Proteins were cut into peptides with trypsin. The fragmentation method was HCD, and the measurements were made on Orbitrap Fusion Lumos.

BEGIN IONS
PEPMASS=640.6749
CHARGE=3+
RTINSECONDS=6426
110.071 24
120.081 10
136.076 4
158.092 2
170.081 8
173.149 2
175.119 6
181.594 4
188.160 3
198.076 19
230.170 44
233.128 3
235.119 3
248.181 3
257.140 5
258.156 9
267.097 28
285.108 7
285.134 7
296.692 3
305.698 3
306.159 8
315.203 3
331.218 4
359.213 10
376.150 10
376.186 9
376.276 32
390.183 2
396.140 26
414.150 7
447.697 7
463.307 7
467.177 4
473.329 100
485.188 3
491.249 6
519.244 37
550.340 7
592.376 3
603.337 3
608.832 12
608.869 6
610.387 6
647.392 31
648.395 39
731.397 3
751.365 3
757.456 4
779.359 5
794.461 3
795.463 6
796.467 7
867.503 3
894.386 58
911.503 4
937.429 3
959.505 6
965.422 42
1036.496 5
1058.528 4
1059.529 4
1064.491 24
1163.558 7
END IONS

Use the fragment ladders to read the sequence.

Precursor at m/z 640.6749 and 3+, hence neutral mass 1919.003 Da.

In the y series, reading runs from the C-terminus and begins at water plus a proton (19.018):
y1 376.276: +357.258 = K(+229.16)
y2 473.329: +97.053 = P
y3 610.387: +137.058 = H
y4 757.456: +147.069 = F
From the last y ion to the whole peptide (MH+): 1162.55 = a stretch of undetermined residues

The b ions, taken from the N-terminus, build up from a proton (1.007):
b1 359.213: +358.206 = E with the terminal +229.16
b2 519.244: +160.031 = C(+57.02)
b4 779.359: +260.115 = a gap, perhaps L/I + M(+15.99), or P + Y
b5 894.386: +115.027 = D
b6 965.422: +71.036 = A
b7 1064.491: +99.069 = V
b8 1163.558: +99.067 = V

Partial sequence: [TMT6plex]-EC[Carbamidomethyl](260.115 Da)DAVVFHPK[TMT6plex].

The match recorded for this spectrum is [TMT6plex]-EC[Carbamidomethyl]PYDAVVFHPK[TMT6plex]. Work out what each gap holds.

260.115: PY, 260.116 by calculation
Its calculated mass is 1919.002 Da, and the precursor gives 1919.003.

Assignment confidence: 99%
Peak assignments:
y(1): 376.28
y(2): 473.33
y(3): 610.39
y(3)^2: 305.70
y(4): 757.46
b(1): 359.21
b(2): 519.24
b(4): 779.36
b(5): 894.39
b(6): 965.42
b(7): 1064.49
b(8): 1163.56
y(3)-18: 592.38
a(1): 331.22
a(2): 491.25
a(4): 751.37
a(6): 937.43
a(7): 1036.50
int(HP): 235.12
int(FH-28): 257.14
int(FH): 285.13
int(PYD): 376.15
H immonium: 110.07
F immonium: 120.08
Y immonium: 136.08
whole tag: 230.17